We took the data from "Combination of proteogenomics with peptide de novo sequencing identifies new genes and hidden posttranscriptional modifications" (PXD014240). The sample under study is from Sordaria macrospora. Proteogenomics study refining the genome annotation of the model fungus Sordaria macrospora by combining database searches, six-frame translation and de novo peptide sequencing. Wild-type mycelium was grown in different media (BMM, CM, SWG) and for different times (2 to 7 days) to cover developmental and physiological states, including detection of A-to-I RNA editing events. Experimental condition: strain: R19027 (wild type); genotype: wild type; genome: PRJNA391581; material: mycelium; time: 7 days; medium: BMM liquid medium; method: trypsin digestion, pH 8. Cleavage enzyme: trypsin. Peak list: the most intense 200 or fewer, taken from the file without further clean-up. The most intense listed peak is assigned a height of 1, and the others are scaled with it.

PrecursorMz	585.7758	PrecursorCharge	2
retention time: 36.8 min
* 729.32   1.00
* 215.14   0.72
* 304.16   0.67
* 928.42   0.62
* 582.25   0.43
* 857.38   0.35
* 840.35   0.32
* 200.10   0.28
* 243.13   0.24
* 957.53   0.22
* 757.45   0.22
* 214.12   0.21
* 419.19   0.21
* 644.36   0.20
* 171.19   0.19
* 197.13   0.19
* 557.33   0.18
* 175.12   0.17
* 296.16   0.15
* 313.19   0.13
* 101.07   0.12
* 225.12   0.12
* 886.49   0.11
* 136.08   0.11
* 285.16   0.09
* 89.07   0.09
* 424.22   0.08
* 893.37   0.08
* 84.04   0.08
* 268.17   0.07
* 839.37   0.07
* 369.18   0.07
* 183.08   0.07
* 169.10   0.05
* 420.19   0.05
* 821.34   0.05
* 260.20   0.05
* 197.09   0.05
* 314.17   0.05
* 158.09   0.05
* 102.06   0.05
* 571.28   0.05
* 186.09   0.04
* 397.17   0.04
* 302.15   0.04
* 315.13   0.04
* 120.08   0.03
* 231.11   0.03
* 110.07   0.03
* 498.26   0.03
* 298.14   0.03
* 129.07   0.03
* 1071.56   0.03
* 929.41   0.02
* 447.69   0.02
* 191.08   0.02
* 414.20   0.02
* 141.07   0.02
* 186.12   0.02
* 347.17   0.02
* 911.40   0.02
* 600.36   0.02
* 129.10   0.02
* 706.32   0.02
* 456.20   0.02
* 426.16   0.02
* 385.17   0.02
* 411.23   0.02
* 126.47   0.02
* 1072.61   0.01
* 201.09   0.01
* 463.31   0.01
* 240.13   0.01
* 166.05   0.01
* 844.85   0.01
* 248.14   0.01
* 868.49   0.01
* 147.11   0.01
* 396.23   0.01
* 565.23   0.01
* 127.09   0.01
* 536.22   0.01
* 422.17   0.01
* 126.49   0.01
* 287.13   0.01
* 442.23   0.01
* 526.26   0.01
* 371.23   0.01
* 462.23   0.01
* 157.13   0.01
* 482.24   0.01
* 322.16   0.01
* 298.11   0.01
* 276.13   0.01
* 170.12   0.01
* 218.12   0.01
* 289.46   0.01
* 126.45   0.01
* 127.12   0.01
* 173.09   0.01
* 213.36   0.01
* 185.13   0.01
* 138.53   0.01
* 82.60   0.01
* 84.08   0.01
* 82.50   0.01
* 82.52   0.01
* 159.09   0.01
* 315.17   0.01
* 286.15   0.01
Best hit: ELAQFYDER - very high
Modifications: none | Chemical formula: C52H75N13O18 | Monoisotopic mass: 1169.5353 Da | Share of listed intensity explained: 66% | Backbone bonds with an ion: 7 of 8 | Neutral mass: 1169.537 Da
Identified fragments:
  175.12 y1 +R
  304.16 y2 +E
  419.19 y3 +D
  582.25 y4 +Y
  729.32 y5 +F
  857.38 y6 +Q
  928.42 y7 +A
  243.13 b2 +EL
  314.17 b3 +A
  442.23 b4 +Q
  158.09 y1-NH3
  286.15 y2-H2O
  287.13 y2-NH3
  839.37 y6-H2O
  840.35 y6-NH3
  911.40 y7-NH3
  456.20 y7-NH3^2+
  225.12 b2-H2O
  296.16 b3-H2O
  424.22 b4-H2O
  571.28 b5-H2O
  102.06 a1
  215.14 a2
  157.13 int LA-CO
  185.13 int LA
  200.10 int AQ
  248.14 int QF-CO
  276.13 int QF
  313.19 int LAQ
  347.17 int AQF
  84.04 immonium E-H2O
  101.07 immonium Q
  120.08 immonium F
  136.08 immonium Y
Likely also present: VNAELSPAELK, 2+, precursor 585.82. Ions: y1 147.11, b2 214.12, y2 260.20, b3 285.16, b4 414.20, y5 557.33, y6 644.36, y7 757.45, y8 886.49, y9 957.53